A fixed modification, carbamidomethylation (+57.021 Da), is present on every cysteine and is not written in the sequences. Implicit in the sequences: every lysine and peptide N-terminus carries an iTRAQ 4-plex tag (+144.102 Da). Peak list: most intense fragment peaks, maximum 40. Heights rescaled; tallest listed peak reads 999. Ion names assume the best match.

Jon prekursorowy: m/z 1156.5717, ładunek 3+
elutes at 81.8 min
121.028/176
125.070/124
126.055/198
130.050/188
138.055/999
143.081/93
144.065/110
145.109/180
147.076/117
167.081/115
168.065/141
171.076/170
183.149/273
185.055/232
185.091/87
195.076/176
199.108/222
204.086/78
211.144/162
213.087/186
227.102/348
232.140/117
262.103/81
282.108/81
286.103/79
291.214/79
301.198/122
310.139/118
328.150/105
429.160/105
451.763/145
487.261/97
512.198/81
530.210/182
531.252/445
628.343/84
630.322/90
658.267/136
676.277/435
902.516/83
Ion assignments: 130.050 = y1-NH3; 145.109 = tag ion; 147.076 = y1; 232.140 = b1; 262.103 = y2; 301.198 = a2; 310.139 = PET-H2O internal; 328.150 = PET internal; 429.160 = PDTD internal; 451.763 = b6++; 530.210 = PETSD internal; 531.252 = b4; 630.322 = b5; 658.267 = y6-H2O; 676.277 = y6; 902.516 = b6
Peptide call: SPSDVKPLPSPDTDVPLSSVEIENPETSDQ - 0.60
Precursor neutral mass: 3466.693 Da

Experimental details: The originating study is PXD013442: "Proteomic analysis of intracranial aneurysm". Sample species: Homo sapiens. Experimental condition: material: brain vessel tissue; groups in itraq mix: control and three intracranial aneurysm subgroups (pooled). For digestion, trypsin was used. Precursors were fragmented using HCD; instrument: LTQ Orbitrap.